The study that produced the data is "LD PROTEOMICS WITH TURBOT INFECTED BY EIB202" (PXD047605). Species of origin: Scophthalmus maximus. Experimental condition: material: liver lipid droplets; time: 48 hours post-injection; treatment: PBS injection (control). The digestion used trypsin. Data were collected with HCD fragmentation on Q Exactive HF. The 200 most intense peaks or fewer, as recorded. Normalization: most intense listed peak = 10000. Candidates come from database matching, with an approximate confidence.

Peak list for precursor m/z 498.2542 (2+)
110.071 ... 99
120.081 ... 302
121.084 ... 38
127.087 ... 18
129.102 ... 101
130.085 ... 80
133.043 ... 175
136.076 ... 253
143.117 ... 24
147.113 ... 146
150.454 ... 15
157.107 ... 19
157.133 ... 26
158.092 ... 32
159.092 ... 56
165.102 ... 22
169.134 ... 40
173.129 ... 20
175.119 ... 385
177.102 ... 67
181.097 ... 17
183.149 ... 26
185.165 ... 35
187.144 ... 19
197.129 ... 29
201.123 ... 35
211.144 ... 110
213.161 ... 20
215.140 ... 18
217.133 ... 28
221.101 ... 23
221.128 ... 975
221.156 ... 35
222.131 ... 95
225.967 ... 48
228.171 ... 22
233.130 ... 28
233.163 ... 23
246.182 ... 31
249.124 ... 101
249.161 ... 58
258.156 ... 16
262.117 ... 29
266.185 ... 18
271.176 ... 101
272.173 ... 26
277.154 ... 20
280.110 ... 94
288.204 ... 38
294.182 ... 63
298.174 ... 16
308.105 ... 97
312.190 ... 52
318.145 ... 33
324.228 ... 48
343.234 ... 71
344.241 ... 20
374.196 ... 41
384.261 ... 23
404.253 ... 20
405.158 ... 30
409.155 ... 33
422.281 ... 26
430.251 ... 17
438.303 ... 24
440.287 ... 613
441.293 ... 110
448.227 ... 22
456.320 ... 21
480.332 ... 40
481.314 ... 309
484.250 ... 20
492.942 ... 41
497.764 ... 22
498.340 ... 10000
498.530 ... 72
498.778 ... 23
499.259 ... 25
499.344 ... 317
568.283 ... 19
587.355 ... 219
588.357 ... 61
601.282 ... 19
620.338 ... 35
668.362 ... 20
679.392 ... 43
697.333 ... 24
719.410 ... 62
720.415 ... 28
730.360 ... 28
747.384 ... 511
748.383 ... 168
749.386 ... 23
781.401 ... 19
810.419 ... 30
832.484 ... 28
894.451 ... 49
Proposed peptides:
* TFC[Carbamidomethyl]FPPVK 0.99
Mods: carbamidomethylation on C3; Molecular formula: C48H70N10O11S; Precursor error: -0.8 ppm; Share of listed intensity explained: 25%; Cleavages seen: 7 of 7; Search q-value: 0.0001; Precursor neutral mass: 994.494 Da; Order not fixed by the main ion series: none
Marked peaks: 147.113: y1; 246.182: y2; 343.234: y3; 440.287: y4; 587.355: y5; 294.182: y5^2; 747.384: y6; 374.196: y6^2; 894.451: y7; 249.124: b2; 409.155: b3; 129.102: y1-H2O; 130.085: y1-NH3; 228.171: y2-H2O; 730.360: y6-NH3; 221.128: a2; 169.134: int PV-CO; 197.129: int PV; 280.110: int FC[Carbamidomethyl]-CO; 308.105: int FC[Carbamidomethyl]; 405.158: int C[Carbamidomethyl]FP; 120.081: immonium F; 133.043: immonium C(cam); 121.084: immonium F isotope; 222.131: a2 isotope; 344.241: y3 isotope; 441.293: y4 isotope; 588.357: y5 isotope; 748.383: y6 isotope; 749.386: y6 2nd isotope